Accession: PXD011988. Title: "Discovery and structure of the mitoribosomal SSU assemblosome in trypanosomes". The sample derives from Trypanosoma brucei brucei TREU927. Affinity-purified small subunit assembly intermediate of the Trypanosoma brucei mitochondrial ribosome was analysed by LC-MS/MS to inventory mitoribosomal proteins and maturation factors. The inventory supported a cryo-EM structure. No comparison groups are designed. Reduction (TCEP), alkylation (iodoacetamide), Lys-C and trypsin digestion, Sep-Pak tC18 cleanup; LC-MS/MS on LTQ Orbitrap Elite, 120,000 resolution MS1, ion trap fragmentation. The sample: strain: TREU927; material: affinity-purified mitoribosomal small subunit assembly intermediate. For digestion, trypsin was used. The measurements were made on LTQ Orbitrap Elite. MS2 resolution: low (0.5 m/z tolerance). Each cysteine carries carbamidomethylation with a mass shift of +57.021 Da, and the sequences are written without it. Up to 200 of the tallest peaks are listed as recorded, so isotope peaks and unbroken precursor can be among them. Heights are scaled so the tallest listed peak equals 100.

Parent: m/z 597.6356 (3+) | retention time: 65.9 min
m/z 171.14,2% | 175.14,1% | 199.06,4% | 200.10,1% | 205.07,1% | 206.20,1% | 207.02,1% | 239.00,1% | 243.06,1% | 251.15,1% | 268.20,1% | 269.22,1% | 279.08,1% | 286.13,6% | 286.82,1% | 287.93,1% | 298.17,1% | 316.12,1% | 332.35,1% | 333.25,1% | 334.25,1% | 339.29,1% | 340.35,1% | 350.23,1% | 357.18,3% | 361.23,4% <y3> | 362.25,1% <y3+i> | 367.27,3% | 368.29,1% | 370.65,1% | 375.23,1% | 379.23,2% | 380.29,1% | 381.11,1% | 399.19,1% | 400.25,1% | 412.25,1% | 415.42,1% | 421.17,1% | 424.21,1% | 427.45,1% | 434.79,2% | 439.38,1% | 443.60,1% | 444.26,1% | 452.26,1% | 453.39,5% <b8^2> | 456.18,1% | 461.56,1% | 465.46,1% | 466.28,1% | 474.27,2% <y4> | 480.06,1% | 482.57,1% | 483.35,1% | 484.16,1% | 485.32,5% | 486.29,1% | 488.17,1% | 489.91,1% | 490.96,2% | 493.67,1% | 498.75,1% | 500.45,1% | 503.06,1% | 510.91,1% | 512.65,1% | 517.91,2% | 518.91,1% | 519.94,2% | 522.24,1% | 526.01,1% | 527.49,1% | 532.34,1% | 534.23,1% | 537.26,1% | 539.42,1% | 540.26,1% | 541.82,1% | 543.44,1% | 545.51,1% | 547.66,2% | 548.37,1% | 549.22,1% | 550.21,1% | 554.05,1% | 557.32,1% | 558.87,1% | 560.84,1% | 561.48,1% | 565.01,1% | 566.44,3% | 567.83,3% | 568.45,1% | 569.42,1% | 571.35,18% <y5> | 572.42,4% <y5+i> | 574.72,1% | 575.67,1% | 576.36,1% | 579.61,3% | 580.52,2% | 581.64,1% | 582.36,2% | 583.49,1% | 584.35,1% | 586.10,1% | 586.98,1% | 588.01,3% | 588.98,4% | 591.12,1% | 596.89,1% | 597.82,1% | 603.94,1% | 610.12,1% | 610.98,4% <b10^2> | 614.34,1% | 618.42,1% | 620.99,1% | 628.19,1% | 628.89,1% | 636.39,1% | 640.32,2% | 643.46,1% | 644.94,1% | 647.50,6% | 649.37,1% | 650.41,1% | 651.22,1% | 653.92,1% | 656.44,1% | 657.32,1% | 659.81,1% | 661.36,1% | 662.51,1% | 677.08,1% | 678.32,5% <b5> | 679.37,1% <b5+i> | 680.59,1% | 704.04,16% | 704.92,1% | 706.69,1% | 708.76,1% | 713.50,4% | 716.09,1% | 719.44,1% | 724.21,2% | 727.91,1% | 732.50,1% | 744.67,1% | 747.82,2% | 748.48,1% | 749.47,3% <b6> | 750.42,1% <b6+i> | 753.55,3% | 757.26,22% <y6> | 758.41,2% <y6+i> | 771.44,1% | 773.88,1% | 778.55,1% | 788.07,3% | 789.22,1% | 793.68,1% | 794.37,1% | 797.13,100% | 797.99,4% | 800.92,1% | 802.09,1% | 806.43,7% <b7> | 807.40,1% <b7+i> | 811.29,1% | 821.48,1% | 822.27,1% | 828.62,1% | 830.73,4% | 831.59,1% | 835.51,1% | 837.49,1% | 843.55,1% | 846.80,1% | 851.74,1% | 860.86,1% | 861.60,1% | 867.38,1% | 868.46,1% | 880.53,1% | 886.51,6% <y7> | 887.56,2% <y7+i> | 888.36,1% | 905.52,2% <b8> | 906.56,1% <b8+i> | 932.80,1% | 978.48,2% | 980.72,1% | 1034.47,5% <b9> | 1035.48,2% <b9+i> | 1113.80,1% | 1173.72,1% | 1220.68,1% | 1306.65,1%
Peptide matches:
#1 YQCLLAGVEWPLGER 99%
Chemical formula: C81H123N21O23S | Theoretical neutral mass: 1789.8821 Da | Error: +1.6 ppm | Protein match: Uncharacterized protein (Tb11.01.3500, Q383B7) | Residues: 127-141 | Species: Trypanosoma brucei | Stretches of unproven order: Y1-L5, G13-R15